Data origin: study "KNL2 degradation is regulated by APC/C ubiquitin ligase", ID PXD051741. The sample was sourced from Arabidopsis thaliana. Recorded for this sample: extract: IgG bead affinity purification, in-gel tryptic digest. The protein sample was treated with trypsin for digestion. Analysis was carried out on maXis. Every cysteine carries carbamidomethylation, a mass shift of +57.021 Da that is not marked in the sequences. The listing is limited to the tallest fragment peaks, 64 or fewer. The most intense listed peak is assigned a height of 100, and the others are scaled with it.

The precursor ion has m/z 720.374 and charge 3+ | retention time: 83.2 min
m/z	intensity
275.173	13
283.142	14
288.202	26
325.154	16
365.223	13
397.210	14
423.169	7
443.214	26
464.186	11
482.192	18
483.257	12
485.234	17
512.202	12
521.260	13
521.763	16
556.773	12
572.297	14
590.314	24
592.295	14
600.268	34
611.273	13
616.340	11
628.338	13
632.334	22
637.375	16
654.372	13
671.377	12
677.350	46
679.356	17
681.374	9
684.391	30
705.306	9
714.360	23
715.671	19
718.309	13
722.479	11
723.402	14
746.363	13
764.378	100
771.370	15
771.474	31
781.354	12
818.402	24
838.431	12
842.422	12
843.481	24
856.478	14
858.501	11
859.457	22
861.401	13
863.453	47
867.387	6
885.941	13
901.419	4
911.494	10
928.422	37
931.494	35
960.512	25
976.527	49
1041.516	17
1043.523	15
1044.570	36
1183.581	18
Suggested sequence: VLDN[Deamidated]GEIEGIAALVSSLDSAGK
Confidence: good
Modified residues: deamidation on N4
Bonds covered: 9 of 21
Observed mass: 2158.100 Da
Order taken from the database: V1-N4, G5-G9, L17-S19, A20-K22
Explained peaks:
275.173,y3
443.214,b4
572.297,y6-H2O
590.314,y6
611.273,b6-H2O
616.340,y13^2+
677.350,y7
714.360,precursor-H2O^3+
746.363,y8-H2O
764.378,y8
863.453,y9
928.422,b9
976.527,y10
1041.516,b10
1183.581,b12